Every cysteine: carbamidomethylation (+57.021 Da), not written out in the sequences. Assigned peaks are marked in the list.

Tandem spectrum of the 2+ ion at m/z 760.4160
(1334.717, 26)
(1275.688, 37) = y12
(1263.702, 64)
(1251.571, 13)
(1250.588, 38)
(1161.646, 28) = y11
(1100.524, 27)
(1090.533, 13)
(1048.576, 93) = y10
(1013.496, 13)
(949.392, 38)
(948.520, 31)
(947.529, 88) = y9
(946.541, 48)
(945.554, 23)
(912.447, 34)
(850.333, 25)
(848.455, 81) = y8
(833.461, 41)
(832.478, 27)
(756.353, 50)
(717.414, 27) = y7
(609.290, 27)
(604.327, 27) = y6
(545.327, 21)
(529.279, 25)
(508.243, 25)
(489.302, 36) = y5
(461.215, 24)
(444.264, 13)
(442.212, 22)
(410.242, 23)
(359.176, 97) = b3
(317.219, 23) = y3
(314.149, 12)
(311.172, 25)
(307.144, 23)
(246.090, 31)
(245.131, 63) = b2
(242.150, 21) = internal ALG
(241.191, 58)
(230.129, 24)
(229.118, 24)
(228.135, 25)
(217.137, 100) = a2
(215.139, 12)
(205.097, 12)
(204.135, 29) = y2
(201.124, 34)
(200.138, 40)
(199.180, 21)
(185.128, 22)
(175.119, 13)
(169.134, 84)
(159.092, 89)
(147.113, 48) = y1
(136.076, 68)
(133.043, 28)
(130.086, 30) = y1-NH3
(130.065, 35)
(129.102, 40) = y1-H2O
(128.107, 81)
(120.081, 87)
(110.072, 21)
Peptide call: IMNLTVMLDTALGK
Estimated confidence: 0.99
Mods: none
Molecular formula: C66H118N16O20S2
Calculated mass: 1518.8150 Da
Explained intensity: 36%
Protein's organism: Homo sapiens
Stretches of unproven order: I1-M2, T10-A11

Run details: The sample under study is from Homo sapiens. The sample: strain: OVISE; material: cultured cells; genotype: ARID1A mutant with tet-inducible wild-type ARID1A; treatment: vehicle (DMSO); time: 96 h; medium: RPMI 1640 with 10% fetal calf serum. The digest was prepared with trypsin. Peptide fragmentation: HCD.